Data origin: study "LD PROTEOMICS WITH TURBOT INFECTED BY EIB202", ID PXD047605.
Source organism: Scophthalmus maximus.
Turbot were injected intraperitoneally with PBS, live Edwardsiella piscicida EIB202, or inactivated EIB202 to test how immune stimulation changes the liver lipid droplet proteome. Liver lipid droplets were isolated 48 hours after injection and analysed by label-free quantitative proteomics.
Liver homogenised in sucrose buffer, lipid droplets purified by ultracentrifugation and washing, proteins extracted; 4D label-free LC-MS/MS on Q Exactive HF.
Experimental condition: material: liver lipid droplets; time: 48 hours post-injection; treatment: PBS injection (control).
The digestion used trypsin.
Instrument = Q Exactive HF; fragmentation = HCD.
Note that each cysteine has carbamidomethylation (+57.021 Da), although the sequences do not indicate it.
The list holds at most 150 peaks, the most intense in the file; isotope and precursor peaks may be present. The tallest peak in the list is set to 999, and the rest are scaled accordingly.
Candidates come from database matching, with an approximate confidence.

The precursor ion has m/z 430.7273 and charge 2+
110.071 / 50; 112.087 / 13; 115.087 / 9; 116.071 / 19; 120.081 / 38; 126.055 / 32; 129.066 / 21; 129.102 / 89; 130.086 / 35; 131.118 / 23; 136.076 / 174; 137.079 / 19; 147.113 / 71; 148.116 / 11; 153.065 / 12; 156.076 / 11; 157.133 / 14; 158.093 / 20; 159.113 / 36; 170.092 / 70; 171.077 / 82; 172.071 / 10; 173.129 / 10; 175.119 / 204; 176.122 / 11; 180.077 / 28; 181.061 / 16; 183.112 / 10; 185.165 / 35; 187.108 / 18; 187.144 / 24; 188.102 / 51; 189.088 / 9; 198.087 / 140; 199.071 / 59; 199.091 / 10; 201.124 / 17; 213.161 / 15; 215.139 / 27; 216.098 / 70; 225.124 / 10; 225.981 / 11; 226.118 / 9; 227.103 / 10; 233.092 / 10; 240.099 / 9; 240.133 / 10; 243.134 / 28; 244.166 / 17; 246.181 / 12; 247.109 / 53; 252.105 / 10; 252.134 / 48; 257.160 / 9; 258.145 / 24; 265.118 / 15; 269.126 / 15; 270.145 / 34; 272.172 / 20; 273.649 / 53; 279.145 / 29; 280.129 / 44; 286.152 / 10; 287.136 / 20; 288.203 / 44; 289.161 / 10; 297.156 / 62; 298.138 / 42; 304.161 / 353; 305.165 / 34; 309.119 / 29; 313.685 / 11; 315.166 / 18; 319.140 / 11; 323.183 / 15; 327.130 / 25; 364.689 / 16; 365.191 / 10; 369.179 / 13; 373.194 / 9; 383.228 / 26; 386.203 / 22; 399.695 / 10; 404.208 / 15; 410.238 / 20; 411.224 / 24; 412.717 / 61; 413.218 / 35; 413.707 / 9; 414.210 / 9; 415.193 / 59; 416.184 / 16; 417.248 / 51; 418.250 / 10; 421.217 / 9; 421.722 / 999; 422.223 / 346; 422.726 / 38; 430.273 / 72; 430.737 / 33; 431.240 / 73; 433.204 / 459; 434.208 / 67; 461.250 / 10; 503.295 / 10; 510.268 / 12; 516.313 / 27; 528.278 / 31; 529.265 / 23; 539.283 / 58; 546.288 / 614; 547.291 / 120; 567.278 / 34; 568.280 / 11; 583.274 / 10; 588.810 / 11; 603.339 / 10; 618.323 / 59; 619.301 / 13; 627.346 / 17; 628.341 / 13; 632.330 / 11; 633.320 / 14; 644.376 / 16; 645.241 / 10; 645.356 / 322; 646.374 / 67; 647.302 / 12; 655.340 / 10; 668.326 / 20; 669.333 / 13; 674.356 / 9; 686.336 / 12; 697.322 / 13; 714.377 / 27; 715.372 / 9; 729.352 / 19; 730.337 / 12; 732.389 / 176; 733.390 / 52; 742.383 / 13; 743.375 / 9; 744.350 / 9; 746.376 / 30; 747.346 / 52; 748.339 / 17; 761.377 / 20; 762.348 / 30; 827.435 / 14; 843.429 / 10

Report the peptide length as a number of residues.
Peptide length = 7 residues.

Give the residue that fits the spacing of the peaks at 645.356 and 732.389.
The gap is 87.033, which matches serine (S), residue mass 87.032.

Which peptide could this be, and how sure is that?
QSVLEER (0.99)

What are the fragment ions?
y(1) = 175.119, y(2) = 304.161, y(3) = 433.204, y(4) = 546.288, y(4)(2+) = 273.649, y(5) = 645.356, y(5)(2+) = 323.183, y(6) = 732.389, b(2) = 216.098, b(3) = 315.166, b(6) = 686.336, y(1)-NH3 = 158.093, y(2)-H2O = 286.152, y(2)-NH3 = 287.136, y(3)-H2O = 415.193, y(4)-H2O = 528.278, y(4)-NH3 = 529.265, y(5)-H2O = 627.346, y(6)-H2O = 714.377, b(2)-H2O = 198.087, b(2)-NH3 = 199.071, b(3)-H2O = 297.156, b(3)-NH3 = 298.138, b(4)-H2O = 410.238, b(4)-NH3 = 411.224, b(5)-H2O = 539.283, b(6)-H2O = 668.326, a(2) = 188.102, precursor-H2O(2+) = 421.722, internal SV-CO = 159.113, internal VL-CO = 185.165, internal SV = 187.108, internal VL = 213.161, internal LE-CO = 215.139, internal LE-H2O = 225.124, internal LE = 243.134, R-NH3 immonium = 112.087, y(1) 13C = 176.122, b(2)-H2O 13C = 199.091, y(2) 13C = 305.165, precursor-H2O(2+) 13C = 422.223, precursor-H2O(2+) 13C2 = 422.726, y(3) 13C = 434.208, y(4) 13C = 547.291, b(6)-H2O 13C = 669.333, y(6) 13C = 733.390

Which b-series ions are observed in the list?
b2, b3 and b6.

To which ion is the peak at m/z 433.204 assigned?
m/z 433.204 is identified as y(3), representing the last 3 residues (EER), charge 1+.

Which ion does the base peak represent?
Identity of m/z 421.722: precursor-H2O(2+) - the whole peptide after loss of water.

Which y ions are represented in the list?
y1, y2, y3, y4, y5 and y6.